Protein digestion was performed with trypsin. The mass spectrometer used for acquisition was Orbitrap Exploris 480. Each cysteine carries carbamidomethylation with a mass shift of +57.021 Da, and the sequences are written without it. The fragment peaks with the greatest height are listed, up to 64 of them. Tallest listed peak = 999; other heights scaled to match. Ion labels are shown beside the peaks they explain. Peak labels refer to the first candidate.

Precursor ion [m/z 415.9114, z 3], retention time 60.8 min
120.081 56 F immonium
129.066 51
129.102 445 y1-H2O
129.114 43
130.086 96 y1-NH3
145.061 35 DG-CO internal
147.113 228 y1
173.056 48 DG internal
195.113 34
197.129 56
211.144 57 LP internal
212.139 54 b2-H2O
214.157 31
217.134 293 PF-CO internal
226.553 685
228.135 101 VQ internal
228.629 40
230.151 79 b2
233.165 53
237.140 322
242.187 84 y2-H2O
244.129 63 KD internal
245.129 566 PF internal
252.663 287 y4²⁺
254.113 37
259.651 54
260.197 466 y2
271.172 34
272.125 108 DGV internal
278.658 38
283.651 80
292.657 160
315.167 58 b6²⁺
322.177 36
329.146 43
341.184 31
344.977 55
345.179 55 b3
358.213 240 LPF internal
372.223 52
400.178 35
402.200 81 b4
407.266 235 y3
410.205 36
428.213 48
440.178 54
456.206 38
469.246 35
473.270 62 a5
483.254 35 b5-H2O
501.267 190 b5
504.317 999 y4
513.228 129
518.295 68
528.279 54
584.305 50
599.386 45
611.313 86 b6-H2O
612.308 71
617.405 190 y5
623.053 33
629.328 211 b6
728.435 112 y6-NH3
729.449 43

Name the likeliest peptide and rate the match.
TKDGVQLPFLK
Probability: 99%

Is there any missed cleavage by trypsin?
The sequence shows 1: after K2.

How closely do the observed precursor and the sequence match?
Calculation gives m/z 415.9116, hence an error of -0.4 ppm.

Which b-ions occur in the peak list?
b2, b3, b4, b5 and b6.